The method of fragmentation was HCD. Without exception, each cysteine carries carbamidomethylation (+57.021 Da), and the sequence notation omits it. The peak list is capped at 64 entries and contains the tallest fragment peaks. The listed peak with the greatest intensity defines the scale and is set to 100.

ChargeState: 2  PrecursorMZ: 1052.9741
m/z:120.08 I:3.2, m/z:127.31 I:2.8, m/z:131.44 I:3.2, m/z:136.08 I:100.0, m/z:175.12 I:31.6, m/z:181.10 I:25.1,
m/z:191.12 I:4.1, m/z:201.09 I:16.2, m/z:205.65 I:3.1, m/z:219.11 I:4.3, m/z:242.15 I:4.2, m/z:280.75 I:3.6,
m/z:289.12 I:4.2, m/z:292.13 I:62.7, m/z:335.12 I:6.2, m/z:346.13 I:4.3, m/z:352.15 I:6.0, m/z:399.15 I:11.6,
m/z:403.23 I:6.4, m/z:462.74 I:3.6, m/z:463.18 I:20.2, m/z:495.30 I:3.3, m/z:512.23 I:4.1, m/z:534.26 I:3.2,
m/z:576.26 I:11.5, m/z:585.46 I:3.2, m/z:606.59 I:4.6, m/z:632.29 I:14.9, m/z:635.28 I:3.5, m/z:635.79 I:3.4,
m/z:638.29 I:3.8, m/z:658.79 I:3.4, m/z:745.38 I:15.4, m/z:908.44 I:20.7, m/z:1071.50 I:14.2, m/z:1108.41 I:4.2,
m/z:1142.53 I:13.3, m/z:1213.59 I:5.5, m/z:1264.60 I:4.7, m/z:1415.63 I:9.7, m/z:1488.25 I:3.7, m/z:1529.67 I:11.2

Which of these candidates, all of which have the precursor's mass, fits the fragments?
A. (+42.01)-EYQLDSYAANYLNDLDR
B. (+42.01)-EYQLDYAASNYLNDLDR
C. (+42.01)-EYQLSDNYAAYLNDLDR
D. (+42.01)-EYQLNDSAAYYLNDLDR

Chosen: D ((+42.01)-EYQLNDSAAYYLNDLDR). Totals of matched b and y ions: 9 for A, 9 for B, 10 for C and 13 for D.

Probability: 0.99
Labelled peaks: imm(Y) = 136.08 | internal YQ = 292.13 | y1 = 175.12 | y7 = 908.44 | b3 = 463.18 | y6 = 745.38 | y5 = 632.29 | y8 = 1071.50 | y9 = 1142.53 | b4 = 576.26 | y13 = 1529.67 | y12 = 1415.63 | y3 = 403.23 | b2 = 335.12 | y10 = 1213.59